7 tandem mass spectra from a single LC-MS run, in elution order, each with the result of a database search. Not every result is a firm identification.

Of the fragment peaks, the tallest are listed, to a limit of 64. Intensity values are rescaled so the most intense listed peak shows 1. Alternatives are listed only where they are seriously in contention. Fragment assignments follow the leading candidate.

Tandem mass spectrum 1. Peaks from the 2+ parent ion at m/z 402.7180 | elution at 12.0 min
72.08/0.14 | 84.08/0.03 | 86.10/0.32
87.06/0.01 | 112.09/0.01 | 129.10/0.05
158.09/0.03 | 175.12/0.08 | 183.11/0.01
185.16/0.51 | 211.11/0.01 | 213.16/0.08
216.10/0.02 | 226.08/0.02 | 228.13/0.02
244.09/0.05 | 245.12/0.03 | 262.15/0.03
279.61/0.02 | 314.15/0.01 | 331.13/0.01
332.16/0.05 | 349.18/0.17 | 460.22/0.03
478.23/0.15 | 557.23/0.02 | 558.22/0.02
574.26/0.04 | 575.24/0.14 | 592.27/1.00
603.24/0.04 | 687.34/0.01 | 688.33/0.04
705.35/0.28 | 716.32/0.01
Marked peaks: [(175.12, "y1"), (262.15, "y2"), (349.18, "y3"), (478.23, "y4"), (592.27, "y5"), (705.35, "y6"), (213.16, "b2"), (158.09, "y1-NH3"), (245.12, "y2-NH3"), (332.16, "y3-NH3"), (460.22, "y4-H2O"), (574.26, "y5-H2O"), (575.24, "y5-NH3"), (687.34, "y6-H2O"), (688.33, "y6-NH3"), (185.16, "a2"), (216.10, "int(NE-CO)"), (226.08, "int(NE-H2O)"), (228.13, "int(LN)"), (244.09, "int(NE)"), (331.13, "int(NES)"), (72.08, "V immonium"), (86.10, "L/I immonium"), (87.06, "N immonium"), (112.09, "R-NH3 immonium")]
Possible identities:
1. VLNESSR (90%)
Mods: none
Molecular formula: C32H57N11O13
Bonds covered: 6 of 6

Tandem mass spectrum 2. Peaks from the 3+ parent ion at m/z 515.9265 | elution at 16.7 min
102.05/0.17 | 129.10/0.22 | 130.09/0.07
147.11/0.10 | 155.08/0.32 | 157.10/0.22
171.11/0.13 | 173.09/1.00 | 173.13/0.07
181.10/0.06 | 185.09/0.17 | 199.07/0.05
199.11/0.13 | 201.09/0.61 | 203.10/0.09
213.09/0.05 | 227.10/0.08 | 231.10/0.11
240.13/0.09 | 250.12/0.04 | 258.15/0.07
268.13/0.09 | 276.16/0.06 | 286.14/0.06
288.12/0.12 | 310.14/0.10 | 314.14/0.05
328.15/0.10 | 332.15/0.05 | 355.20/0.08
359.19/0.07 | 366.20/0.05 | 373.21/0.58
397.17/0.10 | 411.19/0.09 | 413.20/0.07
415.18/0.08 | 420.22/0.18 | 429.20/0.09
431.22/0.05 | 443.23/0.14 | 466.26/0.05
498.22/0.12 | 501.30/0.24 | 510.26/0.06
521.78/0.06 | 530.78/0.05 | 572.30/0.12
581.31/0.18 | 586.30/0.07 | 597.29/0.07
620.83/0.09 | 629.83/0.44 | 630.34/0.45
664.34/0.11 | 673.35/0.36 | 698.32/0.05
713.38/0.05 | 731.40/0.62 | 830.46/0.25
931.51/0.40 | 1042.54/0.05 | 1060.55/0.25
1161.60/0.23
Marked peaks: [(147.11, "y1"), (276.16, "y2"), (373.21, "y3"), (501.30, "y4"), (731.40, "y6"), (366.20, "y6^2"), (830.46, "y7"), (931.51, "y8"), (466.26, "y8^2"), (1060.55, "y9"), (530.78, "y9^2"), (1161.60, "y10"), (581.31, "y10^2"), (629.83, "y11^2"), (420.22, "y11^3"), (673.35, "y12^2"), (201.09, "b2"), (288.12, "b3"), (129.10, "y1-H2O"), (130.09, "y1-NH3"), (258.15, "y2-H2O"), (355.20, "y3-H2O"), (713.38, "y6-H2O"), (1042.54, "y9-H2O"), (521.78, "y9-H2O^2"), (572.30, "y10-H2O^2"), (620.83, "y11-H2O^2"), (664.34, "y12-H2O^2"), (173.09, "a2"), (510.26, "prec-NH3^3"), (157.10, "int(SP-CO)"), (171.11, "int(PT-CO)"), (181.10, "int(PT-H2O)"), (185.09, "int(SP)"), (199.11, "int(PT)"), (203.10, "int(TE-CO)"), (213.09, "int(TE-H2O)"), (227.10, "int(PE)"), (231.10, "int(TE)"), (268.13, "int(SPT-H2O)"), (286.14, "int(SPT)"), (310.14, "int(PTE-H2O)"), (314.14, "int(ESP)"), (328.15, "int(PTE)"), (332.15, "int(TET)"), (359.19, "int(TEK)"), (415.18, "int(ESPT)"), (429.20, "int(PTET)"), (431.22, "int(TETV)"), (102.05, "E immonium"), (630.34, "y11^2 isotope")]
Possible identities:
1. AESPTETVTEKPEK (99%)
Mods: none
Molecular formula: C65H108N16O27
Bonds covered: 11 of 13

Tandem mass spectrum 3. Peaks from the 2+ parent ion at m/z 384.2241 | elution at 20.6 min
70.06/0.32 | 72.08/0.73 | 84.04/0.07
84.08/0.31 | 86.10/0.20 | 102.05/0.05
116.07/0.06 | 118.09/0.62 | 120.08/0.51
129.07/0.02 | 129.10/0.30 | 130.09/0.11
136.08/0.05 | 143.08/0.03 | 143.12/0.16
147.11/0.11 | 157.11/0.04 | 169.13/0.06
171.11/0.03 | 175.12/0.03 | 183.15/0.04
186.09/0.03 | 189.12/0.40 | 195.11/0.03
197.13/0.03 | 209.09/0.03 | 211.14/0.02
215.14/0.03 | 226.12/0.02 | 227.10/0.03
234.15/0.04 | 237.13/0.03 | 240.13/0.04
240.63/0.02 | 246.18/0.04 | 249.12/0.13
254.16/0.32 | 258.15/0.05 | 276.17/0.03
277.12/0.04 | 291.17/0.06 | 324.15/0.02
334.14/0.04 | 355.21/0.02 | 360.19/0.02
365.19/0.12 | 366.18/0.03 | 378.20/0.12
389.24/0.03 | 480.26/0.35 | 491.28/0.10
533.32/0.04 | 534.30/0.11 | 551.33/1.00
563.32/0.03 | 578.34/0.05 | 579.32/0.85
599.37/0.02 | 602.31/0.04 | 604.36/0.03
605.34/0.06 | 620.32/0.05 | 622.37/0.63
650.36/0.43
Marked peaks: [(118.09, "y1"), (189.12, "y2"), (254.16, "b2"), (480.26, "b4"), (240.63, "b4^2"), (579.32, "b5"), (650.36, "b6"), (171.11, "y2-H2O"), (237.13, "b2-NH3"), (365.19, "b3-H2O"), (366.18, "b3-NH3"), (355.21, "a3"), (551.33, "a5"), (622.37, "a6"), (169.13, "int(PV-CO)"), (197.13, "int(PV)"), (209.09, "int(PE-H2O)"), (227.10, "int(PE)"), (324.15, "int(PEP)"), (70.06, "P immonium"), (72.08, "V immonium"), (84.04, "E-H2O immonium"), (102.05, "E immonium")]
Possible identities:
1. RPEPVAV (85%)
Mods: none
Molecular formula: C34H58N10O10
Bonds covered: 4 of 6

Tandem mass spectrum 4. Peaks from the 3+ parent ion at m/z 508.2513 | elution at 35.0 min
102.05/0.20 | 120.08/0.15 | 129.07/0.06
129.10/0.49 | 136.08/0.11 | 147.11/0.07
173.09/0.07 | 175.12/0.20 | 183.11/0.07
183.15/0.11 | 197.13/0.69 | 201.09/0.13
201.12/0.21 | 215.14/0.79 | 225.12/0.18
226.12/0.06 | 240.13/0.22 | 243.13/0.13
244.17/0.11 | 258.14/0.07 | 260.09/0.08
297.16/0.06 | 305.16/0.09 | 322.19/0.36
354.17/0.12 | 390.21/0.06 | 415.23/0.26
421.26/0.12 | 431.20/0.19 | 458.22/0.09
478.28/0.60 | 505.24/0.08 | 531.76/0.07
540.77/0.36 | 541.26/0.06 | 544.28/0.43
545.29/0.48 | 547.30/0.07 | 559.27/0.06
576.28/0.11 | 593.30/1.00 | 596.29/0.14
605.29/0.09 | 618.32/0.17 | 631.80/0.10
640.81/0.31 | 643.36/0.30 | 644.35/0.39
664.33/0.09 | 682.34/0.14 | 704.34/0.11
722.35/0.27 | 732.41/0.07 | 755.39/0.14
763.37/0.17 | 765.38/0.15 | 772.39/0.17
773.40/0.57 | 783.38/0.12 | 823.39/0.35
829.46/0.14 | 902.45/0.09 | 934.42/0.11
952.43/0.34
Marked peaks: no assignments
Possible identities: none found

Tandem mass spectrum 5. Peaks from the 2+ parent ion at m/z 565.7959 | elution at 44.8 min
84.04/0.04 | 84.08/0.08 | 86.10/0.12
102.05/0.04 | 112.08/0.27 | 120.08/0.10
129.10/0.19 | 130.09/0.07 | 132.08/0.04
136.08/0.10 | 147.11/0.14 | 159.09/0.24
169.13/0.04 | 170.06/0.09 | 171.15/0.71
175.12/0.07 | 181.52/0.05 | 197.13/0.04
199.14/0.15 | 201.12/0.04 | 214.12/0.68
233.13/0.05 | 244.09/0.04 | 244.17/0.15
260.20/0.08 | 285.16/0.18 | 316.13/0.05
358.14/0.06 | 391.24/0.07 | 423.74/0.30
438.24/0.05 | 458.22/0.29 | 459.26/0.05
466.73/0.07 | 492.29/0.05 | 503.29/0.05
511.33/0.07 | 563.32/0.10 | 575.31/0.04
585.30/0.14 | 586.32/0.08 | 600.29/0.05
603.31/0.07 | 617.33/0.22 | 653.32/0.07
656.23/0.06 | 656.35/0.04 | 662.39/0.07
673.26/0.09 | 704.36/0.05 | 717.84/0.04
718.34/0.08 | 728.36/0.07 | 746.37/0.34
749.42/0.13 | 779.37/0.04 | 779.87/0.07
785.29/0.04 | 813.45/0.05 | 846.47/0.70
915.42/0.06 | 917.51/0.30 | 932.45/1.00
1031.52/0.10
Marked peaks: [(147.11, "y1"), (260.20, "y2"), (503.29, "y4"), (617.33, "y5"), (746.37, "y6"), (932.45, "y7"), (466.73, "y7^2"), (1031.52, "y8"), (199.14, "b2"), (129.10, "y1-H2O"), (130.09, "y1-NH3"), (600.29, "y5-NH3"), (728.36, "y6-H2O"), (915.42, "y7-NH3"), (458.22, "y7-NH3^2"), (171.15, "a2"), (244.09, "int(EN)"), (316.13, "int(WE)"), (358.14, "int(ENN)"), (84.04, "E-H2O immonium"), (84.08, "K-NH3 immonium"), (86.10, "L/I immonium"), (102.05, "E immonium"), (159.09, "W immonium")]
Possible identities:
1. VVWENNELK (99%)
Mods: none
Molecular formula: C51H79N13O16
Bonds covered: 7 of 8

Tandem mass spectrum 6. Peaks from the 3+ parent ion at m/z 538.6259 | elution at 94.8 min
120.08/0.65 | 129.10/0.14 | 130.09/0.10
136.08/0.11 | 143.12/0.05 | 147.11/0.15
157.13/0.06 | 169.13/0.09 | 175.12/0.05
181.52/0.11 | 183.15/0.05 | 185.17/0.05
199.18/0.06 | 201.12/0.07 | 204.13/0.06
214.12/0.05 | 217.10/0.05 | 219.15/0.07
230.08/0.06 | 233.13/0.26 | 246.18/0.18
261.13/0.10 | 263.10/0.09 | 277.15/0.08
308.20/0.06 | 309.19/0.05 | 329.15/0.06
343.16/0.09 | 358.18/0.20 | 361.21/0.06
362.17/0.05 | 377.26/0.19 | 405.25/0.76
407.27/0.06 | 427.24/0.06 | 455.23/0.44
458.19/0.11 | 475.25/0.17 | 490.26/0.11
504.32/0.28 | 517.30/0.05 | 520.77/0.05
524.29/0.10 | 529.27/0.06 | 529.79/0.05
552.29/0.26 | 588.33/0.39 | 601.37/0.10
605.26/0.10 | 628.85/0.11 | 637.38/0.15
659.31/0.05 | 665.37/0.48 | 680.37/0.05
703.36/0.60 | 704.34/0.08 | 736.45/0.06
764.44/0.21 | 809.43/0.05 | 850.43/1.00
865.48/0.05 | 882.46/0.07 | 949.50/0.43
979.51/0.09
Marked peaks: [(147.11, "y1"), (246.18, "y2"), (361.21, "y3"), (475.25, "y4"), (588.33, "y5"), (703.36, "y6"), (850.43, "y7"), (949.50, "y8"), (628.85, "y11^2"), (261.13, "b2"), (358.18, "b3"), (455.23, "b4"), (552.29, "b5"), (665.37, "b6"), (764.44, "b7"), (129.10, "y1-H2O"), (130.09, "y1-NH3"), (601.37, "b6-CH4SO"), (233.13, "a2"), (427.24, "a4"), (524.29, "a5"), (637.38, "a6"), (736.45, "a7"), (230.08, "int(ND)"), (263.10, "int(FD)"), (308.20, "int(LPP)"), (329.15, "int(NDV)"), (343.16, "int(DLN)"), (362.17, "int(VFD)"), (405.25, "int(LPPP)"), (407.27, "int(PPIV)"), (458.19, "int(DLND)"), (504.32, "int(PPPIV)"), (120.08, "F immonium")]
Possible identities:
1. M[+15.9949]LPPPIVFDLNDVK (99%)
Mods: oxidation on M1
Molecular formula: C75H120N16O21S
Bonds covered: 12 of 13
Organism: Pisum sativum

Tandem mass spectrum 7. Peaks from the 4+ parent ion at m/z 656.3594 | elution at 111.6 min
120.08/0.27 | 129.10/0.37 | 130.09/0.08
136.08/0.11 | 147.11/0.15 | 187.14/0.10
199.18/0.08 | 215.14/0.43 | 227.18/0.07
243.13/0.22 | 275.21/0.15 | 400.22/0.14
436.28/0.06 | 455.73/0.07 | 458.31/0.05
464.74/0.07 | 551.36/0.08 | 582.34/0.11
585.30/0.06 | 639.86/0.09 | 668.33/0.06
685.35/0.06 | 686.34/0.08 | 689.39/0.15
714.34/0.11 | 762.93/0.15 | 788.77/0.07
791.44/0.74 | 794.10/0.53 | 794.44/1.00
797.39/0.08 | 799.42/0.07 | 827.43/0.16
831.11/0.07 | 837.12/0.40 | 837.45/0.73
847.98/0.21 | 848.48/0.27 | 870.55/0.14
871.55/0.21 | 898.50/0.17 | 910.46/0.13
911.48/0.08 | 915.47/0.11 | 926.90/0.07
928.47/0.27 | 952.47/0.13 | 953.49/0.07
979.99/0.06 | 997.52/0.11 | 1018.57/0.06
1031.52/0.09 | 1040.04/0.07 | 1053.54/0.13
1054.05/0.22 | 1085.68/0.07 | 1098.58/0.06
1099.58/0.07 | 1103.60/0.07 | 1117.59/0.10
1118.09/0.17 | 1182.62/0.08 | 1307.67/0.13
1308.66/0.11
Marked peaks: no assignments
Possible identities: no peptide assigned

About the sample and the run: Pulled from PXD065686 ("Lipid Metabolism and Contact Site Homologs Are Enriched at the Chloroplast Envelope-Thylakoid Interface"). Sample from Lathyrus oleraceus. Conditions of this sample: material: chloroplast membrane fraction; extract: sucrose gradient membrane fraction, in-gel tryptic digest. Enzyme used for proteolysis: trypsin. Acquisition instrument: Orbitrap Eclipse.